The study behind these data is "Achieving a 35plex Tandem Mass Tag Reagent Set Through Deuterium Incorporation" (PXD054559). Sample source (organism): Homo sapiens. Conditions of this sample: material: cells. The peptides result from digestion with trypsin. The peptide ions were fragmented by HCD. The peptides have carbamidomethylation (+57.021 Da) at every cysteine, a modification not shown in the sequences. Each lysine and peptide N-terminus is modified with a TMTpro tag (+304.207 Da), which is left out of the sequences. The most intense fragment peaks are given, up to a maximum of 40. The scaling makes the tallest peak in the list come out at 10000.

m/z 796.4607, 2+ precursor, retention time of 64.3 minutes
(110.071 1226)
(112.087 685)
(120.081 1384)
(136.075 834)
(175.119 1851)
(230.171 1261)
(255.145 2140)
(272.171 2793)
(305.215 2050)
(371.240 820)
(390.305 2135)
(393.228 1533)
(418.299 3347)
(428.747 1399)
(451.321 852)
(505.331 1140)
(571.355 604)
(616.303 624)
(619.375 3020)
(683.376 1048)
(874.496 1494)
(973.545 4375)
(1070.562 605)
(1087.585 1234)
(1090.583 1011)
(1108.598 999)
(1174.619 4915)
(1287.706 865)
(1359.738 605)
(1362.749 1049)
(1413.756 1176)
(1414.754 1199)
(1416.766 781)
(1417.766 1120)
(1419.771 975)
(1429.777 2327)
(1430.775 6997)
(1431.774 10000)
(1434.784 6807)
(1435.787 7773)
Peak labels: immonium R-NH3 (112.087), immonium F (120.081), y1 (175.119), y2-NH3 (255.145), y2 (272.171), tag ion (305.215), y3 (371.240), a1 (390.305), b1 (418.299), b2 (505.331), y5 (571.355), b3 (619.375), b6 (874.496), y9 (973.545), y10-NH3 (1070.562), y10 (1087.585), b8-H2O (1090.583), b8 (1108.598), y11 (1174.619)
Peptide: ISNPSAFSIVPR (confidence 0.99)
PTMs: only the fixed ones; Intensity explained: 42%; Species: Homo sapiens; Neutral mass: 1590.907 Da; Order not fixed by the main ion series: P4-A6